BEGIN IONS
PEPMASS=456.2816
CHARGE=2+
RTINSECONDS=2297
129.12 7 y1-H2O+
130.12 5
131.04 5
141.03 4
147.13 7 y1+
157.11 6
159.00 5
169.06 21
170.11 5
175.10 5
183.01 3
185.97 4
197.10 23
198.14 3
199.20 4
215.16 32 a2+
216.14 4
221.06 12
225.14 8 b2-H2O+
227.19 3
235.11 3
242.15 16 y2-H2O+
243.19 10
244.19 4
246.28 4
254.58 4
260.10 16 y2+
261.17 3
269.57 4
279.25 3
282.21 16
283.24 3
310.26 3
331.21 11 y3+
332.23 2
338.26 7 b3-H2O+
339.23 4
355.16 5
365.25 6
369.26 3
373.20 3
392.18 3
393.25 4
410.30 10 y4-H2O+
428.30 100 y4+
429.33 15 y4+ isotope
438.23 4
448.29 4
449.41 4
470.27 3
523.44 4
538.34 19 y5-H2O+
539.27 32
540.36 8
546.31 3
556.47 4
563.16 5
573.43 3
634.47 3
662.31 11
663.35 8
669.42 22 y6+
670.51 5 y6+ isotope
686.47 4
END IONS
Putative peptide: ELLQPAIK
Chance of being right: 0.99
PTMs: none | Precursor mass error: -0.1 ppm | Backbone bonds with an ion: 5 of 7 | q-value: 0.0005

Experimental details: The sample was obtained from Arabidopsis thaliana. Experimental condition: treatment: CLE45 peptide; material: roots; dose: 20 nM; time: 3 h treatment; extract: anti-GFP immunoprecipitate, gel lane 15-250 kDa. The protein sample was treated with trypsin for digestion. Instrument of acquisition: Orbitrap Fusion. The fragment scans are low resolution (about ±0.5 m/z).